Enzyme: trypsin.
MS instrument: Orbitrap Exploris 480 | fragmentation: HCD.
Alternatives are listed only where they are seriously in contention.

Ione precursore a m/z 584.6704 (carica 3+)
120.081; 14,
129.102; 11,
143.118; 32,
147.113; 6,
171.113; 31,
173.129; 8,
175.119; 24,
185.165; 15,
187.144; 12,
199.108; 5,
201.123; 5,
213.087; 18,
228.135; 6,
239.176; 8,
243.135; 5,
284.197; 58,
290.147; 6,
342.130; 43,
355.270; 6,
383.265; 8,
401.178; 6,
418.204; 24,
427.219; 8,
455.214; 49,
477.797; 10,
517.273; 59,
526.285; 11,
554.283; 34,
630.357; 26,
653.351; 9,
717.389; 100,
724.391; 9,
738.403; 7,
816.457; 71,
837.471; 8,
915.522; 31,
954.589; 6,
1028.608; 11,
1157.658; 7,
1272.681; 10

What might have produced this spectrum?
GLLVPDELVVSIVQDR [99%]

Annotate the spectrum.
717.389 -> y6 | 816.457 -> y7 | 517.273 -> y4 | 284.197 -> b3 | 455.214 -> int PDEL | 342.130 -> int PDE | 554.283 -> int PDELV | 143.118 -> a2 | 915.522 -> y8 | 171.113 -> b2 | 630.357 -> y5 | 175.119 -> y1 | 418.204 -> y3 | 213.087 -> int PD | 1028.608 -> y9 | 1272.681 -> y11 | 653.351 -> int PDELVV | 724.391 -> b7 | 173.129 -> int SI-CO | 383.265 -> b4 | 837.471 -> b8 | 1157.658 -> y10 | 355.270 -> a4 | 228.135 -> int VQ | 401.178 -> y3-NH3 | 290.147 -> y2 | 201.123 -> int SI | 243.135 -> int EL

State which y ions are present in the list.
y1, y2, y3, y4, y5, y6, y7, y8, y9, y10 and y11.

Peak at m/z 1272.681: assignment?
The ion observed at m/z 1272.681 is y11. It represents the last 11 residues (DELVVSIVQDR), charge 1+.

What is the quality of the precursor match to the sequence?
Theoretical m/z = 584.6682, thus error = +3.7 ppm.

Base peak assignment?
The m/z 717.389 peak is y6, meaning the last 6 residues (SIVQDR), charge 1+.